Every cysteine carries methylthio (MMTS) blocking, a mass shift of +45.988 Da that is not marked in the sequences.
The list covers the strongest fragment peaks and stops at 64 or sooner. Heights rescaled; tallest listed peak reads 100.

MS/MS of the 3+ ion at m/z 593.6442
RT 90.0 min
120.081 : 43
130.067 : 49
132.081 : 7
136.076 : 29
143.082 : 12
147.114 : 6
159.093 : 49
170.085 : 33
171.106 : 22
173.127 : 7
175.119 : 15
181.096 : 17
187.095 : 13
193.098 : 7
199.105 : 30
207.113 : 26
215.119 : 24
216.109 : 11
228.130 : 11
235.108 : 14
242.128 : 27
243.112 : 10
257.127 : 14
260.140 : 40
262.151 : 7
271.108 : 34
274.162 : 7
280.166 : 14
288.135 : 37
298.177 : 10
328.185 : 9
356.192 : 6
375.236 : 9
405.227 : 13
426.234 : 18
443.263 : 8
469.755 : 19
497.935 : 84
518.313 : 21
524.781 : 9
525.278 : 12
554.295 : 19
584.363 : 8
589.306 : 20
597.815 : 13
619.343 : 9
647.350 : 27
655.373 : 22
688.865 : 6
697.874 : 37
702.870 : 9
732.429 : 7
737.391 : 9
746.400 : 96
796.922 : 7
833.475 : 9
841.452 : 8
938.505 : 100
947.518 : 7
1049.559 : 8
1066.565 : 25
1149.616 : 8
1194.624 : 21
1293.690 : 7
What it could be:
1. WTPTVQQPWHLMVR, 0.99
Mods: none | Precursor error: +1.2 ppm | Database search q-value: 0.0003 | Observed mass: 1777.911 Da
Labelled peaks:
mz,ion
159.09,imm. W
175.12,y1
257.13,int QQ
260.14,a2
280.17,int PTV-18
288.14,b2
298.18,int PTV
356.19,int VQQ
405.23,y3
426.23,int PTVQ
469.76,y7^2+
497.94,y12^3+
518.31,y4
525.28,y8-17^2+
554.30,int PTVQQ
589.31,y9-17^2+
597.82,y9^2+
647.35,y10^2+
655.37,y5
688.87,y11-18^2+
697.87,y11^2+
737.39,y12-18^2+
746.40,y12^2+
796.92,y13^2+
841.45,y6
938.51,y7
1066.57,y8
1194.62,y9
1293.69,y10

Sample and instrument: The sample is from Paramecium triaurelia. The proteins had been digested by trypsin. Measured on LTQ Orbitrap Elite.